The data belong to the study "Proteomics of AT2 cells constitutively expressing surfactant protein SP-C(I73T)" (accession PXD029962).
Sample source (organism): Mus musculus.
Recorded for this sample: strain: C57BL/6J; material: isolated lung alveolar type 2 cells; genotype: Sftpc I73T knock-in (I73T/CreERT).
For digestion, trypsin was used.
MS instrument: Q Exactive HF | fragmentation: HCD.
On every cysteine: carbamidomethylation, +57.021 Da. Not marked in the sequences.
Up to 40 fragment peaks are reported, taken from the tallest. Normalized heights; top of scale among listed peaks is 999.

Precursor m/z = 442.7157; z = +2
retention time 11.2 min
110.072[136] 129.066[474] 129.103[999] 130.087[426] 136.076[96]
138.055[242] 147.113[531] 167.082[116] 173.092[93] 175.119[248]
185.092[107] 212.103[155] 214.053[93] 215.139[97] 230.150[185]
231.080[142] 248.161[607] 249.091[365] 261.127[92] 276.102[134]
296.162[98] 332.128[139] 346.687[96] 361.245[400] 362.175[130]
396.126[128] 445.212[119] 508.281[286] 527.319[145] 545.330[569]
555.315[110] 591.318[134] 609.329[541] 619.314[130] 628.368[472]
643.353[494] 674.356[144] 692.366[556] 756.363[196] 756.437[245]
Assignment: GAM(ox)TM(ox)LTK [99%]
PTMs: oxidation on M3 and oxidation on M5
Elemental formula: C35H65N9O13S2
Theoretical neutral mass: 883.4143 Da
Bond coverage: 6 of 7
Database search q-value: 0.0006
Species: Mus musculus
Residues whose order the peaks leave open: G1-A2
Fragment matches: b2 (129.066), y1-H2O (129.103), y1-NH3 (130.087), y1 (147.113), b3-CH4SO (212.103), y2-H2O (230.150), y2 (248.161), b3 (276.102), y5-H2O^2 (296.162), y3 (361.245), int(TM(ox)L) (362.175), int(M(ox)TM(ox)) (396.126), y4 (508.281), y5-CH4SO (545.330), y5-H2O (591.318), y5 (609.329), y6-CH4SO (692.366), y6 (756.363)